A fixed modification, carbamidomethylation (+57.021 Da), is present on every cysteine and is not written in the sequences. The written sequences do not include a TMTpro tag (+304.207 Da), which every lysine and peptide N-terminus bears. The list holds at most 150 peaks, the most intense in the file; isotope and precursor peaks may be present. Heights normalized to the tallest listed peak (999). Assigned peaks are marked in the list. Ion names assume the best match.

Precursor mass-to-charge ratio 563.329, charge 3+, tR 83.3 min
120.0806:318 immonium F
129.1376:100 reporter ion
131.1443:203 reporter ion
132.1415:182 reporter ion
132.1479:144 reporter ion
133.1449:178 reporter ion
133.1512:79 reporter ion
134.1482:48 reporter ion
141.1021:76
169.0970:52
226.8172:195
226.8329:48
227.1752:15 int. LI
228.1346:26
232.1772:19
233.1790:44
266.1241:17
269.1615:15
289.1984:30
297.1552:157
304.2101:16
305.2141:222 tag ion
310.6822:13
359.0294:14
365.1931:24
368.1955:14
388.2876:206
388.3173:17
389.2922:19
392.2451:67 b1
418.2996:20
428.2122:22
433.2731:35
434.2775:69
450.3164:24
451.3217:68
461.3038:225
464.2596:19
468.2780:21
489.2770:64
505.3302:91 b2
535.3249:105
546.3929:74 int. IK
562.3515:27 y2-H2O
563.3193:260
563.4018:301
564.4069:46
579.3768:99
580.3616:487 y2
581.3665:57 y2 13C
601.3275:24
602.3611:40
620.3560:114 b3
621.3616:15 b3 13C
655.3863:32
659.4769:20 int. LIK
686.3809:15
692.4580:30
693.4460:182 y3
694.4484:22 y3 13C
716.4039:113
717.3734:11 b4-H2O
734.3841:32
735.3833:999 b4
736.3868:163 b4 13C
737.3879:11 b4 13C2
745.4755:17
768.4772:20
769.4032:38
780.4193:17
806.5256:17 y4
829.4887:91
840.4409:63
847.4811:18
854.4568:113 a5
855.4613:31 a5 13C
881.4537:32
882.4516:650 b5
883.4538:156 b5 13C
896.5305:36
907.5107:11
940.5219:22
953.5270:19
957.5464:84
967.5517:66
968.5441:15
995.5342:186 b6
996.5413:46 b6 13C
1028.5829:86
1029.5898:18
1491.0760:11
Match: SLDDFLIKQ[+0.9840]
P(correct): 0.99
Could also be: none found
Theoretical neutral mass: 1686.9689 Da
Share of listed intensity explained: 60%
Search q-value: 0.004
Measured neutral mass: 1686.965 Da
Order not shown by the fragments: K8-Q9

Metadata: The digestion used trypsin. The instrument used was Orbitrap Fusion Lumos.